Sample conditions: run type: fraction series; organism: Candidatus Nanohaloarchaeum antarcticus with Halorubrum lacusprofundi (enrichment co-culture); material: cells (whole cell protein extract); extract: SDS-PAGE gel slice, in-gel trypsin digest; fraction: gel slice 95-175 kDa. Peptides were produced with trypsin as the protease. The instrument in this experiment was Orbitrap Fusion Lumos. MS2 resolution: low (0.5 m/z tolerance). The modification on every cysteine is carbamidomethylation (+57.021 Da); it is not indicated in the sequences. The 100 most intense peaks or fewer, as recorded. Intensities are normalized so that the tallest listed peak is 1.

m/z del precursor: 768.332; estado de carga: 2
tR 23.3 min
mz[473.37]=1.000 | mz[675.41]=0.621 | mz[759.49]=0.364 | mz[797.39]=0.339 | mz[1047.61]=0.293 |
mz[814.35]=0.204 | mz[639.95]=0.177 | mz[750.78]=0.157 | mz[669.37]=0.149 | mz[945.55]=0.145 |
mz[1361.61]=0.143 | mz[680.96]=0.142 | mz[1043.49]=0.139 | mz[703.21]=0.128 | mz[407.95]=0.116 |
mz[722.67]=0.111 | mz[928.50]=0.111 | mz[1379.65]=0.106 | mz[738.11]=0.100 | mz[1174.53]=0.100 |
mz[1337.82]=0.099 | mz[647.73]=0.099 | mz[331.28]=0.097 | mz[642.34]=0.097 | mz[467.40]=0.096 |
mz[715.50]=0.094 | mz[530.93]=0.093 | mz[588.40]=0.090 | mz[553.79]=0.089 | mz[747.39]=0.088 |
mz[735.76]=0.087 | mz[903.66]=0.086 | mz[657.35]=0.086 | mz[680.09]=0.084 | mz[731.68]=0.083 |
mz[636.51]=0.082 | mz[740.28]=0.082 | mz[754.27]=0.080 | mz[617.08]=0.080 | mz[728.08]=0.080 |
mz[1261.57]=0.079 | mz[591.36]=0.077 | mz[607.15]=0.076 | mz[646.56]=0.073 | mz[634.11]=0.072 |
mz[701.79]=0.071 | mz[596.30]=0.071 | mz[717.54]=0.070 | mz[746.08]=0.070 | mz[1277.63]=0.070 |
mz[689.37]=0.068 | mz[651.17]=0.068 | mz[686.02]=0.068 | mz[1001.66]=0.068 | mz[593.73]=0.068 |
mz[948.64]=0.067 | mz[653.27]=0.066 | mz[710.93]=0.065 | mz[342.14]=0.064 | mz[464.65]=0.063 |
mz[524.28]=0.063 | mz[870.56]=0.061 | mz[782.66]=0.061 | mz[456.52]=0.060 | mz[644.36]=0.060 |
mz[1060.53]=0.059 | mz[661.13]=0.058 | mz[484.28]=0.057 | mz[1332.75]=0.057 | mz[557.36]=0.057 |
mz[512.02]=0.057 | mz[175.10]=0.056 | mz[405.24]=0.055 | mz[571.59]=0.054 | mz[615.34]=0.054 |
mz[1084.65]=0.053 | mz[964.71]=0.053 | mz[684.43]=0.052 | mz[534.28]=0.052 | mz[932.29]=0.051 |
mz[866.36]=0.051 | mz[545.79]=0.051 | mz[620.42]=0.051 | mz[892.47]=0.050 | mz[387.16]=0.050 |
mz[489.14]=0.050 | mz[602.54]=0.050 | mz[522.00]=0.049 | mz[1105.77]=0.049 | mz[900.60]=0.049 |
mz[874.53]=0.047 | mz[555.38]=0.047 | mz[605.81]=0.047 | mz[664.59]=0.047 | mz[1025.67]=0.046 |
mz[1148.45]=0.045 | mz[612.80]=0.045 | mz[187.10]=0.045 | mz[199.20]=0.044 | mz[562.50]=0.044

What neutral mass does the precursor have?
It is 1534.649 Da, since (m/z − 1.00728) × 2 gives that value.

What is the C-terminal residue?
R, arginine.

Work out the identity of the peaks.
175.10 y1; 331.28 y2; 588.40 y4; 717.54 y5; 814.35 y6; 407.95 y6^2+; 945.55 y7; 473.37 y7^2+; 1060.53 y8; 530.93 y8^2+; 596.30 y9^2+; 639.95 y10^2+; 675.41 y11^2+; 187.10 b2; 591.36 b6; 1361.61 b12; 797.39 y6-NH3; 928.50 y7-NH3; 1043.49 y8-NH3; 1174.53 y9-NH3; 1261.57 y10-NH3; 759.49 precursor-H2O^2+

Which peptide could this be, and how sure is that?
GEASMDMPEQERR
Assignment confidence: confident, 99%

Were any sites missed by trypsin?
1: after R12.

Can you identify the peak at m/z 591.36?
The peak at m/z 591.36 is b6: the first 6 residues (GEASMD), charge 1+.

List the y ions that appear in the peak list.
y1, y2, y4, y5, y6, y7, y8, y9, y10 and y11.